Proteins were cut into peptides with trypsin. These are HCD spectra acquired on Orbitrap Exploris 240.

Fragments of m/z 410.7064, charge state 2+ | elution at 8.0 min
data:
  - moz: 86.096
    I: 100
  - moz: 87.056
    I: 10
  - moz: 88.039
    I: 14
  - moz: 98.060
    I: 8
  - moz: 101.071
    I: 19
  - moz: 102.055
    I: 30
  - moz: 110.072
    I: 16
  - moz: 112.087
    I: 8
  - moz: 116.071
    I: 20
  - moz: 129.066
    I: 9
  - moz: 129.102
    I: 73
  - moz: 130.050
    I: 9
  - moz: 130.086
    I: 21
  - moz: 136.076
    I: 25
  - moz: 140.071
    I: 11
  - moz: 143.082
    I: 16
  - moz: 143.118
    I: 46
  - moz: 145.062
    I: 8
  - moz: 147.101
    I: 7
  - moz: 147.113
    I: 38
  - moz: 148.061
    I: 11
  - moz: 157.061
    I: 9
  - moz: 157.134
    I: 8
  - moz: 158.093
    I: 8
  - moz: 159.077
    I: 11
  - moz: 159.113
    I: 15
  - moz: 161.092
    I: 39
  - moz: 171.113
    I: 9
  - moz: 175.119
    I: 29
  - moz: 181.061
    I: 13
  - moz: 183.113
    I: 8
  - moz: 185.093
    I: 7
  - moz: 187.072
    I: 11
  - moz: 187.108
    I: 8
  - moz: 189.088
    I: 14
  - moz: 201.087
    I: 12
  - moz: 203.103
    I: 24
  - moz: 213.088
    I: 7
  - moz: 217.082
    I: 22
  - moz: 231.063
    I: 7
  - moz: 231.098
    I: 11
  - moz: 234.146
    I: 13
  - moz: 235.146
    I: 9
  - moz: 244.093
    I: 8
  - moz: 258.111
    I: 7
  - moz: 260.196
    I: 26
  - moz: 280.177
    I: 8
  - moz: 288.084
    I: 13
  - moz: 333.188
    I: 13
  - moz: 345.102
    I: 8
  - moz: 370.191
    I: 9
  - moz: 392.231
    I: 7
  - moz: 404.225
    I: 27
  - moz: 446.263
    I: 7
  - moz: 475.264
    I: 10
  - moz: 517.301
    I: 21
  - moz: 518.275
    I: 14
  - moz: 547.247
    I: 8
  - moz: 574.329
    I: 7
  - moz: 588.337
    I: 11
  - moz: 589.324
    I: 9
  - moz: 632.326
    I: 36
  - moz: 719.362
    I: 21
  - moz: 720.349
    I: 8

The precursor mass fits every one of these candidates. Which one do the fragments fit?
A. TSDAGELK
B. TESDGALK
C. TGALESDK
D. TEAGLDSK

Answer: A
Match counts for b and y ions: 7 for A, 4 for B, 3 for C and 4 for D.

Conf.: very high, 99%
Peak assignments: 86.096 (immonium L/I), 129.102 (y1-H2O+), 161.092 (a2+), 147.113 (y1+), 632.326 (y6+), 102.055 (immonium E), 260.196 (y2+), 719.362 (y7+), 130.086 (y1-NH3+), 517.301 (y5+), 88.039 (immonium D), 189.088 (b2+), 244.093 (int. DAG), 446.263 (y4+), 258.111 (int. AGE)